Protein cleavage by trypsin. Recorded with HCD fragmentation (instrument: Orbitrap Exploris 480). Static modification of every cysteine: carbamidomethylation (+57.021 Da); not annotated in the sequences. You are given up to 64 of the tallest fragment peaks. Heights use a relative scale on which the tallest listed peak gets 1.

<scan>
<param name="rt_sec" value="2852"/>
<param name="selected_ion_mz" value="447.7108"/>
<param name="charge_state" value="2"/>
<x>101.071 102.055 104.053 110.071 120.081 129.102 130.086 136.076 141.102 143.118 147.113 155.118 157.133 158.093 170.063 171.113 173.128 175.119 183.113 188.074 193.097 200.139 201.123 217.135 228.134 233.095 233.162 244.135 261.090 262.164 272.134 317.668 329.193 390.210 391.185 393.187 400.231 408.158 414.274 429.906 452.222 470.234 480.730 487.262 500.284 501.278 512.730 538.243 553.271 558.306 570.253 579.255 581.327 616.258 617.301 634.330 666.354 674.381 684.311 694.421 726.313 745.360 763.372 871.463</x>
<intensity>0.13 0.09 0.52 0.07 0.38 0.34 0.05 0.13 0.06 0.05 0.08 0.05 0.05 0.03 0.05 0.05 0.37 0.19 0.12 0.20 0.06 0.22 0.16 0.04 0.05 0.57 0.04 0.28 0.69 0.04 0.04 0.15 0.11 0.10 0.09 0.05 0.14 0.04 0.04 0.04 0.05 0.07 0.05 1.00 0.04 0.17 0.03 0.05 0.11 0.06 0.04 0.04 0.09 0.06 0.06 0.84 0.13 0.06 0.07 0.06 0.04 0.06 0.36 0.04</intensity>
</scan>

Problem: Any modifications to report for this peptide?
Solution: No modifications to list.

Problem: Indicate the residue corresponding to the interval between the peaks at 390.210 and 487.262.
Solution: The spacing of 97.052 matches proline (P), whose residue mass is 97.053.

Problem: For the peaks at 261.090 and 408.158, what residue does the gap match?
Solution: Peak-to-peak difference 147.068; matches phenylalanine (F), residue mass 147.068.

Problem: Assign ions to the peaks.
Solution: 175.119 (y1 +R); 390.210 (y3 +TN); 487.262 (y4 +P); 244.135 (y4^2); 634.330 (y5 +F); 317.668 (y5^2); 763.372 (y6 +E); 261.090 (b2 +ME); 408.158 (b3 +F); 158.093 (y1-NH3); 272.134 (y2-NH3); 470.234 (y4-NH3); 617.301 (y5-NH3); 745.360 (y6-H2O); 233.095 (a2); 102.055 (immonium E); 104.053 (immonium M); 120.081 (immonium F)

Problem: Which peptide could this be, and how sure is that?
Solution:
1. MEFPTNR (confidence 0.99)
Further peaks fit a co-eluting peptide: EVIKEIQTAGPR, charge 3, m/z 447.59; its peaks: 329.193 (y3); 400.231 (y4); 501.278 (y5); 871.463 (y8)